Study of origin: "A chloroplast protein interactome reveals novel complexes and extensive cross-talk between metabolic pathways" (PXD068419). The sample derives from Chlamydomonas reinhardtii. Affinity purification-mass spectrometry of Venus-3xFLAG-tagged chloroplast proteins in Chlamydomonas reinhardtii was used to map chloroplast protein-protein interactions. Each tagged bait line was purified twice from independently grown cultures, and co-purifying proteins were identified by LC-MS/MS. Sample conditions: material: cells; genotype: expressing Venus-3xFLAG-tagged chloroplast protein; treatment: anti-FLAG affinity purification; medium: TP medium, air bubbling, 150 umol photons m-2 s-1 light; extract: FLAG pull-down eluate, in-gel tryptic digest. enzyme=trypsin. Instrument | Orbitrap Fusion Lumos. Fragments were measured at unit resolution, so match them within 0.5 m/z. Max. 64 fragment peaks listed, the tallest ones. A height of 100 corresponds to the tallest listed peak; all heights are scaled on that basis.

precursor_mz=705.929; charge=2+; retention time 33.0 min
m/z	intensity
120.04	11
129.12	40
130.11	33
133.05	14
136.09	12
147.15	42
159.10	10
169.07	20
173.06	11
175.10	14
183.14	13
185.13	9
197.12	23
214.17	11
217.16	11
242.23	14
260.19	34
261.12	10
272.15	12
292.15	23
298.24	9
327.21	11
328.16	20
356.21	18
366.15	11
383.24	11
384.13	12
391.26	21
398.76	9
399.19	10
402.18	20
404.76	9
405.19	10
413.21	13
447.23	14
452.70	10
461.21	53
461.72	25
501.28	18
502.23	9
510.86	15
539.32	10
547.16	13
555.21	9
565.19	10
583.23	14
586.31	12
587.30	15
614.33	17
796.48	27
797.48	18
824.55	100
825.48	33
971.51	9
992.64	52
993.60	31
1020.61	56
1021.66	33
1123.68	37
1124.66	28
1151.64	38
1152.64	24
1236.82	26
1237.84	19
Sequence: GSSIRIPLPVMLK
Match probability: 99%
Modifications: none; Calculated monoisotopic mass: 1409.8428 Da; Explained intensity: 47%; Cleavages seen: 7 of 12; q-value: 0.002; Precursor neutral mass: 1409.843 Da; Stretches of unproven order: G1-R5, P7-L8
Matched peaks:
120.04	11	?
129.12	40	y1-H2O
130.11	33	?
133.05	14	?
136.09	12	?
147.15	42	y1
159.10	10	?
169.07	20	?
173.06	11	?
175.10	14	?
183.14	13	?
185.13	9	?
197.12	23	?
214.17	11	b3-H2O
217.16	11	?
242.23	14	y2-H2O
260.19	34	y2
261.12	10	?
272.15	12	?
292.15	23	?
298.24	9	?
327.21	11	b4-H2O
328.16	20	?
356.21	18	?
366.15	11	?
383.24	11	?
384.13	12	?
391.26	21	y3
398.76	9	?
399.19	10	?
402.18	20	?
404.76	9	?
405.19	10	?
413.21	13	?
447.23	14	?
452.70	10	?
461.21	53	b9^2
461.72	25	?
501.28	18	b5
502.23	9	?
510.86	15	b10^2
539.32	10	?
547.16	13	?
555.21	9	?
565.19	10	?
583.23	14	?
586.31	12	?
587.30	15	y5
614.33	17	b6
796.48	27	a8
797.48	18	y7
824.55	100	b8
825.48	33	b8 13C
971.51	9	?
992.64	52	?
993.60	31	?
1020.61	56	b10
1021.66	33	b10 13C
1123.68	37	?
1124.66	28	?
1151.64	38	b11
1152.64	24	b11 13C
1236.82	26	?
1237.84	19	?